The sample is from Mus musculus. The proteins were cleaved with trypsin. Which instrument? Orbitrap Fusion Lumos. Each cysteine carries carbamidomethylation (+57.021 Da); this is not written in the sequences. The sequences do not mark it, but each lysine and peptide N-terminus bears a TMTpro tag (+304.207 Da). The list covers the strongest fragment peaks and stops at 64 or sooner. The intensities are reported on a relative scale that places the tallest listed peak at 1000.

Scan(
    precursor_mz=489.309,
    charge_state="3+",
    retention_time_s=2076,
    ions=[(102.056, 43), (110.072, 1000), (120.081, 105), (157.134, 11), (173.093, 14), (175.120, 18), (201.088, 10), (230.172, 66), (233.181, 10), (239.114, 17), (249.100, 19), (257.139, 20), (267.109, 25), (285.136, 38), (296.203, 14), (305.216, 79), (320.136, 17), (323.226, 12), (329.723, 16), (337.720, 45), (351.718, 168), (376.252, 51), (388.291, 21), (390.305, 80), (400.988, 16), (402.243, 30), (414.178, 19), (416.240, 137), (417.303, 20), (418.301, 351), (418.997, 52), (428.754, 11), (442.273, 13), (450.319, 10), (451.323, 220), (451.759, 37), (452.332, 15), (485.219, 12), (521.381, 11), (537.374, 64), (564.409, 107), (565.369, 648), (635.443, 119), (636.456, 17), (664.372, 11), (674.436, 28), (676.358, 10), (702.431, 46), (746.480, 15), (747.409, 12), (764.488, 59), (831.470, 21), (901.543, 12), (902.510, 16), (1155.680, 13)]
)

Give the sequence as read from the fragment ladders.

A precursor at m/z 489.309 with charge 3+ means a neutral mass of 1464.905 Da.

In the y series, reading runs from the C-terminus and begins at water plus a proton (19.018):
y1 451.323: +432.305 = K(+304.21)
y2 564.409: +113.086 = L/I
y3 635.443: +71.034 = A
y4 764.488: +129.045 = E
y5 901.543: +137.055 = H
Spacing between the final y ion and MH+: 564.37 = a gap that could be F + L/I, after taking off the terminal +304.21

The b-ion series, read from the N-terminus, with a start of 1.007 (one proton):
b1 418.301: +417.294 = L/I with the terminal +304.21
b2 565.369: +147.068 = F
b3 702.431: +137.062 = H
b4 831.470: +129.039 = E
b5 902.510: +71.040 = A
Delta mass, final b ion to full peptide (MH+ minus water): 545.39 = a gap that could be K(+304.21) + L/I

It matches IFHEALK, which is 1464.895 Da by calculation. These steps cannot tell L from I.

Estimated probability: 0.99
Assignments:
mz,ion
102.056,immonium E
110.072,immonium H
120.081,immonium F
173.093,internal EA-CO
201.088,internal EA
239.114,internal HE-CO
249.100,internal HE-H2O
257.139,internal FH-CO
267.109,internal HE
285.136,internal FH
305.216,cleaved tag
351.718,b3++
390.305,a1
414.178,internal FHE
416.240,b4++
418.301,b1
442.273,y5-H2O++
451.323,y1
451.759,b5++
485.219,internal FHEA
537.374,a2
564.409,y2
565.369,b2
635.443,y3
674.436,a3
702.431,b3
746.480,y4-H2O
764.488,y4
831.470,b4
901.543,y5
902.510,b5